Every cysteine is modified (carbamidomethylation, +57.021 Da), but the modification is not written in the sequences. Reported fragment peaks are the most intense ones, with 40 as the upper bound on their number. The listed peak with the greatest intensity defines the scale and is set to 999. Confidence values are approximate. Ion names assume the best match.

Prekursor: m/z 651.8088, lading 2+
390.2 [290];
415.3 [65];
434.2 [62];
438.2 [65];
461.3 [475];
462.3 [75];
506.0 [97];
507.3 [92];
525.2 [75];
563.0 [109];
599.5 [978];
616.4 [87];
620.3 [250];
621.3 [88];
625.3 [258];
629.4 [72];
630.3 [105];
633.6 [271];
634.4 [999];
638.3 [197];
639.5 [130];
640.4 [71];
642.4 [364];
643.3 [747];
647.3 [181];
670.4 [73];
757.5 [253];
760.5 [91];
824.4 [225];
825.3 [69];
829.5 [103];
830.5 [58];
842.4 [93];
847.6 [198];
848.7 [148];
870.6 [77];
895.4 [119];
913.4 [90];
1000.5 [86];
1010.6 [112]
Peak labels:
- 390.2: y3
- 461.3: y4
- 647.3: y5
- 760.5: y6
- 847.6: y7
- 1010.6: y8
- 506.0: y8 2+
- 842.4: b6
- 913.4: b7
- 1000.5: b8
- 629.4: y5-H2O
- 630.3: y5-NH3
- 829.5: y7-H2O
- 415.3: y7-H2O 2+
- 438.2: b3-H2O
- 525.2: b4-H2O
- 638.3: b5-H2O
- 824.4: b6-H2O
- 895.4: b7-H2O
- 642.4: parent-H2O 2+
- 462.3: y4 isotope
- 825.3: b6-H2O isotope
Putative peptide: EYYSLWASQR - 0.99
Modified residues: none; Chemical formula: C60H83N15O18; Theoretical neutral mass: 1301.6041 Da; Precursor error: -0.8 ppm; Explained intensity: 41%; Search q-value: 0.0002; Source protein: Proton pump-interactor 1 (CHLRE_03g194350v5, A0A2K3DYI3); Position in protein: 346-355

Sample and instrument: Species of origin: Chlamydomonas reinhardtii. Sample details: run type: fraction series; strain: UTEX 2337 (cell wall-less); material: whole cells; extract: nuclear extract (CelLytic PN kit); method: size exclusion fractionation (BioSep-SEC-s4000), Orbitrap Fusion; fraction: 27. Cleaved with trypsin. Low-resolution MS/MS; allow 0.5 m/z on fragment masses.